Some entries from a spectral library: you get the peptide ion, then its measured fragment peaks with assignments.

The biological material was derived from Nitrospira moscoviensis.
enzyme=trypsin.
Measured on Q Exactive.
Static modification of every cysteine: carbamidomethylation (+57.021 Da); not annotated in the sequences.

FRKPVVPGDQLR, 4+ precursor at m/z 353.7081
(101.071,52)(imm Q)  (112.087,58)(imm R-NH3)  (115.086,55)  (116.070,97)
(120.080,216)(imm F)  (126.127,54)  (127.086,32)(internal PG-CO)  (129.102,35)
(130.097,39)  (136.038,43)  (155.081,97)(internal PG)  (156.112,36)
(158.092,149)(y1-NH3)  (169.133,59)(internal PV-CO)  (172.107,133)  (175.118,763)(y1)
(181.060,34)  (197.128,141)(internal PV)  (198.123,43)  (199.180,139)
(199.628,105)  (200.119,65)(y3-NH3^2+)  (209.055,75)  (227.623,133)
(257.633,43)(y4-NH3^2+)  (270.107,178)(internal PGD)  (271.175,52)(y2-NH3)  (277.116,94)
(287.133,80)  (288.201,436)(y2)  (294.143,47)  (300.701,448)
(304.174,55)(b2)  (314.699,144)(b5^2+)  (321.006,44)  (325.665,41)
(327.724,54)  (329.212,36)  (330.847,44)  (336.030,52)
(341.722,45)  (349.227,45)  (350.235,1000)  (351.164,50)
(364.232,408)(b6^2+)  (377.738,172)  (391.735,111)  (398.760,44)
(399.232,475)(y3-NH3)  (416.260,123)(y3)  (427.273,149)  (432.271,77)(b3)
(441.270,95)(b8^2+)  (480.254,194)  (496.250,63)  (553.270,140)
(554.267,66)  (600.397,96)(a5)  (628.392,134)(b5)  (650.317,32)
(657.414,52)  (699.462,222)(a6)  (727.456,242)(b6)  (782.454,41)
Confidence: 99%